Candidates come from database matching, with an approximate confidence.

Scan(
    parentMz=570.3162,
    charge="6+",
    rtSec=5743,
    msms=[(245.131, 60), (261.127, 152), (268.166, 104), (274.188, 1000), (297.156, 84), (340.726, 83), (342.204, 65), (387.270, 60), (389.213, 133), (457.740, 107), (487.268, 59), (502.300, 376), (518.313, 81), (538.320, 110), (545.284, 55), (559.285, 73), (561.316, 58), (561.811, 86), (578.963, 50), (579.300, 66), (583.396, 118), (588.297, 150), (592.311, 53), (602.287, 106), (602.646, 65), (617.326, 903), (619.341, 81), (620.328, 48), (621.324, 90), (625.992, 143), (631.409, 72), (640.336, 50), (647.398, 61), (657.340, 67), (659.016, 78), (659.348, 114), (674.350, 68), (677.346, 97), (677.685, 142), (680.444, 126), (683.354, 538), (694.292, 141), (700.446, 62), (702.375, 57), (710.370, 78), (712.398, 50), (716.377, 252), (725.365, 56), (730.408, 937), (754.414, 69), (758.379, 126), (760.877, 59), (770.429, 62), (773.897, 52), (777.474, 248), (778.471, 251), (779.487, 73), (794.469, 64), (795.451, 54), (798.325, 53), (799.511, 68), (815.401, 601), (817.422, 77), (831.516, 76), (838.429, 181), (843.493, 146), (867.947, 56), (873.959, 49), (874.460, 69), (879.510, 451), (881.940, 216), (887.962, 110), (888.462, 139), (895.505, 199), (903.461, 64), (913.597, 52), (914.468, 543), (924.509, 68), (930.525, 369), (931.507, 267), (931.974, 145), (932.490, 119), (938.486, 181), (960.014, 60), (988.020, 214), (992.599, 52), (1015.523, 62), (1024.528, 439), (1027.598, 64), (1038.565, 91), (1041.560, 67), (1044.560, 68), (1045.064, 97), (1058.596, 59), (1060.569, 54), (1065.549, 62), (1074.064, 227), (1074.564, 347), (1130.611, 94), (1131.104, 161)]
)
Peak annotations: 274.188 [y2 +VR] | 389.213 [y3 +D] | 502.300 [y4 +L] | 617.326 [y5 +D] | 730.408 [y6 +L] | 843.493 [y7 +L] | 930.525 [y8 +S] | 1058.596 [y9 +Q] | 1044.560 [y28+++] | 867.947 [b16++] | 578.963 [b16+++] | 903.461 [b17++ +A] | 602.646 [b17+++] | 960.014 [b18++ +L] | 640.336 [b18+++] | 1024.528 [b19++ +E] | 683.354 [b19+++] | 1074.064 [b20++ +V] | 716.377 [b20+++] | 1130.611 [b21++ +L] | 712.398 [y6-H2O] | 1041.560 [y9-NH3] | 1131.104 [y20-H2O++] | 268.166 [b3-H2O] | 1015.523 [b19-H2O++] | 1065.549 [b20-NH3++] | 342.204 [LEV internal] | 579.300 [b16+++ 13C] | 1074.564 [b20++ 13C]
First choice: ATISPLHLAAYHGHHQALEVLVQSLLDLDVR
Conf.: near certain
Alternative assignments: -
Elemental formula: C154H246N44O44; Calculated monoisotopic mass: 3415.8365 Da; Mass error: +5.0 ppm; Backbone bonds with an ion: 15 of 30; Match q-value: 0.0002; From protein: Serine/threonine-protein phosphatase 6 regulatory ankyrin repeat subunit A (ANKRD28, O15084); Protein's organism: Homo sapiens; Measured neutral mass: 3415.854 Da

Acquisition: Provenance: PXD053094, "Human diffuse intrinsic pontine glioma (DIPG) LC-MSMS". The sample was obtained from Homo sapiens. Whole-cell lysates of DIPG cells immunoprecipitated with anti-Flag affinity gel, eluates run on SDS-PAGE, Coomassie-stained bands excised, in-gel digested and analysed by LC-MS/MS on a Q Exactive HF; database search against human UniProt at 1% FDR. Conditions of this sample: material: anti-Flag immunoprecipitate from whole-cell lysate; extract: Flag affinity pull-down, SDS-PAGE gel bands. Peptides were generated by digestion with trypsin. MS2 spectra: HCD, acquired on Q Exactive HF.